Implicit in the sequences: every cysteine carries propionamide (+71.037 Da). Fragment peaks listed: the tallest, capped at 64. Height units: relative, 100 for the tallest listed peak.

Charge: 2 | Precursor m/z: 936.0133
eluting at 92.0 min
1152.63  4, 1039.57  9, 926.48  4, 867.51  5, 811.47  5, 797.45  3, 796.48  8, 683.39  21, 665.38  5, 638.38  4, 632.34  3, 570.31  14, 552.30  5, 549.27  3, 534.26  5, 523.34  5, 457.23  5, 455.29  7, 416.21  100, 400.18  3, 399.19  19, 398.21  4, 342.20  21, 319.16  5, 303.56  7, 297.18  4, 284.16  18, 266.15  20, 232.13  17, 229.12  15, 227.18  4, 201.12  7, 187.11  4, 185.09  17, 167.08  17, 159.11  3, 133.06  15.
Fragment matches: {"416.21": "y4", "683.39": "b6", "342.20": "b3", "266.15": "internal VPS-18", "399.19": "y4-17", "284.16": "internal VPS", "167.08": "internal PS-18", "232.13": "y2", "185.09": "internal PS", "229.12": "b2", "133.06": "y1", "570.31": "b5", "1039.57": "b10", "796.48": "b7", "201.12": "a2", "455.29": "b4", "552.30": "b5-18", "665.38": "b6-18", "867.51": "b8", "319.16": "y3", "227.18": "internal LL", "398.21": "y4-18", "187.11": "internal SV", "159.11": "internal SV-28"}
Possible identities:
  DLLLDLIADGLFGVPSVN, probability 0.99
PTMs: none; Mass error: +1.7 ppm; Explained intensity: 87%; Protein match: Carboxylic ester hydrolase (BREH1, F6RL89); Protein positions: 415-432; Taxon: Bos taurus; Measured neutral mass: 1870.012 Da; Specificity: one end was not made by the enzyme

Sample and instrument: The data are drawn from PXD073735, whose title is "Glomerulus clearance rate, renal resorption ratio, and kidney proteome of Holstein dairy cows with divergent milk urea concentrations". The sample was sourced from Bos taurus. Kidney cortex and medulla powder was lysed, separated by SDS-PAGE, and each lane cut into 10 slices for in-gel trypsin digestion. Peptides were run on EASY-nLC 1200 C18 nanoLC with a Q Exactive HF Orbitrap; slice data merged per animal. The sample: strain: German Holstein; material: kidney cortex and medulla; medium: total mixed ration, 15% crude protein. The protein sample was treated with trypsin for digestion. Instrument = Q Exactive HF.